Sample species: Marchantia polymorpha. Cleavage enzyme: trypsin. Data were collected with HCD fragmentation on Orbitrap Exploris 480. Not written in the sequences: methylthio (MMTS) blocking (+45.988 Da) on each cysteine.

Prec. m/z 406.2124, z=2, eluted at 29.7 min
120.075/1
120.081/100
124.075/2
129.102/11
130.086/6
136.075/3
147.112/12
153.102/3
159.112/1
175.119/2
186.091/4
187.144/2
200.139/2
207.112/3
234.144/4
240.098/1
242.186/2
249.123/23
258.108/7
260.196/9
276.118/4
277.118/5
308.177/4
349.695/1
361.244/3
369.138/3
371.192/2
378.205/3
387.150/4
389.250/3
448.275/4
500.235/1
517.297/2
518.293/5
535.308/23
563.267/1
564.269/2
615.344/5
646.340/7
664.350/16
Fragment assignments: y1 +K at 147.11 | y2 +L at 260.20 | y3 +T at 361.24 | y4 +S at 448.28 | y5 +S at 535.31 | y6 +E at 664.35 | b2 +FE at 277.12 | y1-H2O at 129.10 | y1-NH3 at 130.09 | y2-H2O at 242.19 | y5-H2O at 517.30 | y6-H2O at 646.34 | a2 at 249.12 | internal SST-H2O at 258.11 | internal SST at 276.12 | immonium F at 120.08
Peptide candidates:
1) FESSTLK [secure]
Modified residues: none
Precursor mass error: -2.6 ppm
Intensity explained: 79%
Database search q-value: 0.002
From protein: EF-hand domain-containing protein (AXG93_4620s1440, A0A176VWZ9)
Organism: Marchantia polymorpha
Order taken from the database: none